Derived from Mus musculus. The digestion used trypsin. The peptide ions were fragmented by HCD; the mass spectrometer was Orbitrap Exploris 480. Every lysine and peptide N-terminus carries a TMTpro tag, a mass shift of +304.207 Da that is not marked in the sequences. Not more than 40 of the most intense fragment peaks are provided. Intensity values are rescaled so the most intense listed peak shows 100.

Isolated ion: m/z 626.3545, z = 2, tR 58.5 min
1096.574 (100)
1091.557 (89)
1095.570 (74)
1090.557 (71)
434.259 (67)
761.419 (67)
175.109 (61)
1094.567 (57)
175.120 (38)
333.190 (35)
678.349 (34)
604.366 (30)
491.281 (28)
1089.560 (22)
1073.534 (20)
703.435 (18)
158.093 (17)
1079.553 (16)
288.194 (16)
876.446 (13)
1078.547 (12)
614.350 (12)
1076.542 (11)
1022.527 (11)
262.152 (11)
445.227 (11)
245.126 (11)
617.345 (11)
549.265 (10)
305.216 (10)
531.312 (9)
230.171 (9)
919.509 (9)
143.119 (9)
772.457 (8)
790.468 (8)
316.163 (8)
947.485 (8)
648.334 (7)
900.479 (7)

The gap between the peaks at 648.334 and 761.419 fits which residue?
Observed 113.085, residue mass 113.084, matched to leucine or isoleucine (L/I).

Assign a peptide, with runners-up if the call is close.
ADIVSEASR [probable, 90%]

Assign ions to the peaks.
158.093 y1-17
175.120 y1
245.126 y2-17
262.152 y2
305.216 intact tag
316.163 y3-17
333.190 y3
491.281 b2
549.265 y5
604.366 b3
617.345 prec-18^2
648.334 y6
703.435 b4
761.419 y7
772.457 b5-18
790.468 b5
876.446 y8
919.509 b6

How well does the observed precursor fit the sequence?
With a calculated m/z of 626.3468, the error comes to +12.2 ppm.

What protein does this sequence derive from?
Oxysterol-binding protein-related protein 1 (Osbpl1a, Q91XL9), residues 401 to 409.